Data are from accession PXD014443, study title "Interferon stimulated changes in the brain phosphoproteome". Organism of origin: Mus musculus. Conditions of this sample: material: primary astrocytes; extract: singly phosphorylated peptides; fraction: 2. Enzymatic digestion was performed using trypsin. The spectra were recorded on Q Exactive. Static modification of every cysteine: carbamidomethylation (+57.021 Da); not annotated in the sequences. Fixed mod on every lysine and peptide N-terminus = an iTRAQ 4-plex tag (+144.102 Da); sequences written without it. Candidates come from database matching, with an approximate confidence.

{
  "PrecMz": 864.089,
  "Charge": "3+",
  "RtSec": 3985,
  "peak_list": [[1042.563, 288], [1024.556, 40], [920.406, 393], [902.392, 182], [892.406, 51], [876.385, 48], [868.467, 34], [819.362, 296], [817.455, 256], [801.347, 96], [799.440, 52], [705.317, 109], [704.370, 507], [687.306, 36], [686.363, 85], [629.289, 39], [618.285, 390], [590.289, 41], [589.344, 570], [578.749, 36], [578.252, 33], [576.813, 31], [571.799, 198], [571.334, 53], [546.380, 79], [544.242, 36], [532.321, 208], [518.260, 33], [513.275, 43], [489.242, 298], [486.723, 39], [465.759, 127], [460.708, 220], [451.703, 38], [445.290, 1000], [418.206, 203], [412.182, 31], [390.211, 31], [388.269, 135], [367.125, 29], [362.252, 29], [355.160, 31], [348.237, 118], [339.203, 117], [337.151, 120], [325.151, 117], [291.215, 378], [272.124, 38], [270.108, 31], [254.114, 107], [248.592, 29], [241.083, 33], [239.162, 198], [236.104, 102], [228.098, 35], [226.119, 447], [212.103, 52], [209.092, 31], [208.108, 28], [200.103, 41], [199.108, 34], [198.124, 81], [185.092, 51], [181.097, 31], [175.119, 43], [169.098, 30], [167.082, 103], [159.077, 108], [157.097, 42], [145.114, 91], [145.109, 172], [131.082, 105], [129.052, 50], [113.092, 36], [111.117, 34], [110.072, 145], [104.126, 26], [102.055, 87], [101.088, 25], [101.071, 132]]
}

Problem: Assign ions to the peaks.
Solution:
mz,ion
291.22,y1
348.24,y2
445.29,y3
532.32,y4
589.34,y5
704.37,y6
817.46,y7
1042.56,y9
418.21,b3
489.24,b4
618.29,b5
705.32,b6
819.36,b7
920.41,b8
571.33,y5-H2O
686.36,y6-H2O
799.44,y7-H2O
1024.56,y9-H2O
513.28,y9-NH3++
576.81,y10-H2O++
687.31,b6-H2O
801.35,b7-H2O
902.39,b8-H2O
390.21,a3
590.29,a5
131.08,int(SA-CO)
157.10,int(PS-CO)
159.08,int(SA)
167.08,int(PS-H2O)
181.10,int(TP-H2O)
185.09,int(PS)
198.12,int(QP-CO)
199.11,int(TP)
200.10,int(AQ)
226.12,int(QP)
254.11,int(PSS-H2O)
272.12,int(PSS)
339.20,int(PQL)
101.07,imm. Q
102.06,imm. E
145.11,cleaved tag

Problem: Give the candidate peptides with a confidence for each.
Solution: GSEAESNTPSSASAQPQLN(deam)GSPGK
Probability: 99%
Runners-up: none in contention

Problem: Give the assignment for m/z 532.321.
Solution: Ion: y4. m/z: 532.321. Corresponds to the last 4 residues (SPGK), charge 1+.

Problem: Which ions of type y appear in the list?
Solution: y1, y2, y3, y4, y5, y6, y7 and y9.

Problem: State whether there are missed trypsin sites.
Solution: No, none.

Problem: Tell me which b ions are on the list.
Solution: b3, b4, b5, b6, b7 and b8.